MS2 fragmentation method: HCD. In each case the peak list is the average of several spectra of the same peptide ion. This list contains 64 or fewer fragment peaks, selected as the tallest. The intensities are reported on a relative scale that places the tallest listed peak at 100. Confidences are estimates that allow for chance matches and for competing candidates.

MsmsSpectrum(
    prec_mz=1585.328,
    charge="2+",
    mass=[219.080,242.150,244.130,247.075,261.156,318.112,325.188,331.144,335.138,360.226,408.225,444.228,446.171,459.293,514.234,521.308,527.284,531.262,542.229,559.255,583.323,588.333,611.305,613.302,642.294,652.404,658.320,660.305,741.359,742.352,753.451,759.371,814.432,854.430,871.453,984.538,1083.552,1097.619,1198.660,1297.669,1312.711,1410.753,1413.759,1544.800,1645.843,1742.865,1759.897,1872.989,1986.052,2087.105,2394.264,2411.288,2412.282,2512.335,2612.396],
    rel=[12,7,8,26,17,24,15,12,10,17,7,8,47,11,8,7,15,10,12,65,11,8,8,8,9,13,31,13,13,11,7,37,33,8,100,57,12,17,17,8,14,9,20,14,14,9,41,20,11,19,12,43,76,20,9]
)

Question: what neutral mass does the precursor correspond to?
3168.641 Da, the result of (m/z minus 1.00728) times 2.

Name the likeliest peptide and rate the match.
#1 DMAQLVTPNITLINTMTNTILGPEEVVNK (0.99)

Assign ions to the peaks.
261.156: y2 | 360.226: y3 | 459.293: y4 | 588.333: y5 | 814.432: y7 | 871.453: y8 | 984.538: y9 | 1097.619: y10 | 1198.660: y11 | 1312.711: y12 | 1413.759: y13 | 1544.800: y14 | 1645.843: y15 | 1759.897: y16 | 1872.989: y17 | 1986.052: y18 | 2087.105: y19 | 2411.288: y22 | 2512.335: y23 | 247.075: b2 | 318.112: b3 | 446.171: b4 | 559.255: b5 | 658.320: b6 | 759.371: b7 | 1083.552: b10 | 244.130: y2-NH3 | 854.430: y8-NH3 | 1742.865: y16-NH3 | 2394.264: y22-NH3 | 542.229: b5-NH3 | 741.359: b7-H2O | 219.080: a2 | 531.262: a5 | 242.150: internal QL | 325.188: internal PNI | 331.144: internal MAQ | 444.228: internal MAQL | 652.404: internal PNITLI | 742.352: b7-H2O isotope | 2412.282: y22 isotope